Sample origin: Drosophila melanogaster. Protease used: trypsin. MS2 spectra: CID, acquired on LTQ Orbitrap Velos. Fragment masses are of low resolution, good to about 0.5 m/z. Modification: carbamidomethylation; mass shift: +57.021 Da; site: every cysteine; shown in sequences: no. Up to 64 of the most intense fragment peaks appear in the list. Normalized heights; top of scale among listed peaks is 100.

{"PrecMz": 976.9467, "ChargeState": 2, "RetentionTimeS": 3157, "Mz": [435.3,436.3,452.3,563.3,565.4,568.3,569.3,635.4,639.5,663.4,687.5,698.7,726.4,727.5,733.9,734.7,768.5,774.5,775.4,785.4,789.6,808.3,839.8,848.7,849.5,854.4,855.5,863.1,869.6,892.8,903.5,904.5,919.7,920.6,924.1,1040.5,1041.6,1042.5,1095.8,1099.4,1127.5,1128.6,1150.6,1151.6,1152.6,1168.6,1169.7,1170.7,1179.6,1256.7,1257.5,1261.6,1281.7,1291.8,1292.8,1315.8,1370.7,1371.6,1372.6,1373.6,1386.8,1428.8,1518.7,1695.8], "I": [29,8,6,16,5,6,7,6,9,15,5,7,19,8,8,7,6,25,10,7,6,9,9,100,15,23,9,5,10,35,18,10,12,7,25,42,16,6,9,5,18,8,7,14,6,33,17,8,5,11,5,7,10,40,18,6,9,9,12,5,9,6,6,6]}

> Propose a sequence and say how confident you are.
EQPDLNECIQYQPYR (99%)

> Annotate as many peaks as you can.
  848.7 y13++
  435.3 y3
  854.4 y6
  726.4 y5
  903.5 y14-H2O++
  1127.5 y8
  563.3 y4
  1372.6 b11-H2O
  1256.7 y9
  1370.7 y10
  808.3 b7-H2O
  1371.6 y10 iso1
  855.5 y6 iso1
  727.5 y5 iso1
  436.3 y3 iso1
  1128.6 y8 iso1
  1695.8 y13
  452.3 b4-H2O
  1518.7 b12
  1257.5 y9 iso1
  1099.4 b9
  565.4 b5-H2O

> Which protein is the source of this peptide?
HL08110p (Zasp66, Q9VSN2), residues 16 to 30.

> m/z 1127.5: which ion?
m/z 1127.5 is identified as y8, representing the last 8 residues (CIQYQPYR), charge 1+.

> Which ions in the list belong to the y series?
y3, y4, y5, y6, y8, y9, y10 and y13.